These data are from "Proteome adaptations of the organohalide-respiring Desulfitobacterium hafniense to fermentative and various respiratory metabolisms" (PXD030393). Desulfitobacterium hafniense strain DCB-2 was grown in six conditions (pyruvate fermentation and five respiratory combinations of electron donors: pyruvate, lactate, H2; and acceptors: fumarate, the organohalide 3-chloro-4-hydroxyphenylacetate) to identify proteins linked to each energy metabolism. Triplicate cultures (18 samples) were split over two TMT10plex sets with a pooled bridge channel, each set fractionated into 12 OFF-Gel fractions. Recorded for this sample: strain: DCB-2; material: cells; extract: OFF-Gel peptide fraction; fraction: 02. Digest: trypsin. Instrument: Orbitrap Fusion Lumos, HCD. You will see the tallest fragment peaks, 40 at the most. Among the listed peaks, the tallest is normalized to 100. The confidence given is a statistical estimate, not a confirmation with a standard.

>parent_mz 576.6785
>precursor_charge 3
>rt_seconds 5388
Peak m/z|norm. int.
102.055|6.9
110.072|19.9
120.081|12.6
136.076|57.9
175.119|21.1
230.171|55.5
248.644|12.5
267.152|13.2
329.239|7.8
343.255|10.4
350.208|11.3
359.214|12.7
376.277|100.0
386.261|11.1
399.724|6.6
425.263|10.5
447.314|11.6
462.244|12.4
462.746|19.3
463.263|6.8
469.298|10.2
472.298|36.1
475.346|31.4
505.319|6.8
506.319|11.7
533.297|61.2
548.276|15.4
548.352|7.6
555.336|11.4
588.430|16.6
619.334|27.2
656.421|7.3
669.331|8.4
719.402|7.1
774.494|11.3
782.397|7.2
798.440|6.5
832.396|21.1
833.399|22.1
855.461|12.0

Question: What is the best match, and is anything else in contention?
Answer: (+229.16)-VGM(+15.99)PPAGVDALVK(+229.16)
Estimated probability: 0.99
Other candidates: n/a

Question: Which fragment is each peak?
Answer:
| m/z | ion |
|---|---|
| 230.17 | whole tag |
| 329.24 | b1 |
| 376.28 | y1 |
| 386.26 | b2 |
| 469.30 | b3-CH4SO |
| 475.35 | y2 |
| 533.30 | b3 |
| 588.43 | y3 |
| 774.49 | y5 |
| 798.44 | b6 |
| 855.46 | b7 |

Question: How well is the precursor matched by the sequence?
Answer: Taking 576.6759 as the calculated m/z, the error equals +4.6 ppm.

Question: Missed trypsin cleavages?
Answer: There are none.

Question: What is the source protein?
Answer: Alanine dehydrogenase (Dhaf_2068, B8FRW7), residues 16 to 28.